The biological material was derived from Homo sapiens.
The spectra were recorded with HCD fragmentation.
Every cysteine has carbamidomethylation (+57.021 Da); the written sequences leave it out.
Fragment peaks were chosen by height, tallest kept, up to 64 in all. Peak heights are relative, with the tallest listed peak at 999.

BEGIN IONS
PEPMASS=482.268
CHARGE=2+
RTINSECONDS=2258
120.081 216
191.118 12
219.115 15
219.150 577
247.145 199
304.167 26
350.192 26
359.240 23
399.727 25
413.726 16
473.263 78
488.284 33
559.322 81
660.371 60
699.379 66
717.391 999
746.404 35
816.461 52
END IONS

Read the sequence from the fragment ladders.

The precursor ion at m/z 482.268 carries charge 2+, so its neutral mass is 962.521 Da.

y series, read from the C-terminus, beginning at water plus a proton (19.018):
y 359.240: +340.222 = residues not identified by this step
y 488.284: +129.044 = E
y 559.322: +71.038 = A
y 660.371: +101.049 = T
y 717.391: +57.020 = G
y 816.461: +99.070 = V
Gap between the last y ion and the whole peptide (MH+): 147.07 = F

Beginning at a proton (1.007), read the b ions from the N-terminus:
b2 247.145: +246.138 = tentatively F + V, order unknown
b3 304.167: +57.022 = G

That gives FVGTAE[gap 340.222]; these steps do not settle the rest.

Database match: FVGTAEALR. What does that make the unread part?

ALR weighs 340.222, for the gap of 340.222.
Peptide mass: 962.519 Da (calculated).

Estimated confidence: 0.99
Fragment annotation: 120.08: imm F, 219.15: a2, 247.15: b2, 304.17: b3, 350.19: y7-H2O²⁺, 359.24: y3, 399.73: y8-H2O²⁺, 473.26: precursor-H2O²⁺, 488.28: y4, 559.32: y5, 660.37: y6, 699.38: y7-H2O, 717.39: y7, 816.46: y8